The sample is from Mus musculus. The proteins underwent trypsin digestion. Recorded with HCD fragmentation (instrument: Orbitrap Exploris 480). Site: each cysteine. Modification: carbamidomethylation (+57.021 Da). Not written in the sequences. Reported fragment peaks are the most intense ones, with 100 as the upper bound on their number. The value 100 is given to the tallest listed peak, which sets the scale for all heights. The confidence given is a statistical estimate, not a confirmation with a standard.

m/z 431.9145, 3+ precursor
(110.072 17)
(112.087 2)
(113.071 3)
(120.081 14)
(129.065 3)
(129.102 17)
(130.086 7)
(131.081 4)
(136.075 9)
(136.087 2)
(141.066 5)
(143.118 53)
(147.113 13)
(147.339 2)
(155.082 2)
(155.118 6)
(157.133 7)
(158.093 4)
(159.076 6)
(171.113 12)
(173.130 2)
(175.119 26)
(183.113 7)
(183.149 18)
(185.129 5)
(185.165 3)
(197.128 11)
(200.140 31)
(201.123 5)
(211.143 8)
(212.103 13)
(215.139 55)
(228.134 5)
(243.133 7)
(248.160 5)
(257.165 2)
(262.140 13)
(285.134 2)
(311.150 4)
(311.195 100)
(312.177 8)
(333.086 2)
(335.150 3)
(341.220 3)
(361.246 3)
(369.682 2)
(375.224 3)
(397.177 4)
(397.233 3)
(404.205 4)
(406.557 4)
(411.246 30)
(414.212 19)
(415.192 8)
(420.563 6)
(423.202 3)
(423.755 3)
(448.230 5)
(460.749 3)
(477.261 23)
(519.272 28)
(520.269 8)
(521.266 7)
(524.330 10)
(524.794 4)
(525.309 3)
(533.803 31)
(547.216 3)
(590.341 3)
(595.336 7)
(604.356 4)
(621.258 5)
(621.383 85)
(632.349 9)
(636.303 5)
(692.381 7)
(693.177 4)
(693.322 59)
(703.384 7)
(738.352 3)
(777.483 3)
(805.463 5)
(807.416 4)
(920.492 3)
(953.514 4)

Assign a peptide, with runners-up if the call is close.
NLLSTRPHIDK, very strong

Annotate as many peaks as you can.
{"110.072": "H immonium", "112.087": "R-NH3 immonium", "129.102": "y1-H2O", "130.086": "y1-NH3", "147.113": "y1", "200.140": "a2", "228.134": "b2", "262.140": "y2", "341.220": "b3", "375.224": "y3", "477.261": "y8²⁺", "524.794": "y9-H2O²⁺", "533.803": "y9²⁺", "590.341": "y10²⁺", "953.514": "y8"}